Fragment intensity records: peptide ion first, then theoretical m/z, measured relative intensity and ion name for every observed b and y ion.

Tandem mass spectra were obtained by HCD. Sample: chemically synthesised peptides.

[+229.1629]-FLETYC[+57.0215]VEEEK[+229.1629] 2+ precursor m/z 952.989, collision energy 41
```
376.276 | 4199 <y1>
377.239 | 9999 <b1>
490.323 | 4499 <b2>
505.318 | 2700 <y2>
619.365 | 7201 <b3>
634.361 | 2199 <y3>
720.413 | 3798 <b4>
763.404 | 1999 <y4>
862.472 | 1100 <y5>
883.476 | 1700 <b5>
1022.503 | 1100 <y6>
1043.507 | 1999 <b6>
1142.575 | 500 <b7>
1185.566 | 600 <y7>
1271.618 | 600 <b8>
1286.614 | 500 <y8>
1400.661 | 200 <b9>
1415.656 | 200 <y9>
1528.740 | 100 <y10>
1529.703 | 200 <b10>
```

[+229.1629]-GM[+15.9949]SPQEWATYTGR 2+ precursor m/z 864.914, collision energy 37
```
175.119 | 4284 <y1>
232.140 | 1632 <y2>
287.192 | 3571 <b1>
333.188 | 1428 <y3>
434.227 | 1122 <b2>
496.251 | 2245 <y4>
521.259 | 2654 <b3>
597.299 | 1734 <y5>
668.336 | 2245 <y6>
746.370 | 816 <b5>
854.416 | 5712 <y7>
875.413 | 2142 <b6>
983.458 | 1531 <y8>
1061.492 | 510 <b7>
1111.517 | 1327 <y9>
1132.529 | 306 <b8>
1208.569 | 9999 <y10>
1233.577 | 306 <b9>
1295.601 | 3774 <y11>
1554.710 | 408 <b12>
```

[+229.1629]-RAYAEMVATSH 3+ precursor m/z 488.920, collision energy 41
```
156.077 | 9999 <y1>
193.639 | 400 <b1 2+>
229.158 | 100 <b2 2+>
243.109 | 1800 <y2>
310.690 | 200 <b3 2+>
344.156 | 400 <y3>
346.208 | 400 <b4 2+>
386.271 | 200 <b1>
410.729 | 7201 <b5 2+>
415.194 | 400 <y4>
476.250 | 5600 <b6 2+>
514.262 | 100 <y5>
525.784 | 2600 <b7 2+>
561.302 | 1200 <b8 2+>
691.409 | 200 <b4>
820.451 | 1800 <b5>
951.492 | 1300 <b6>
1050.560 | 300 <b7>
1121.598 | 100 <b8>
```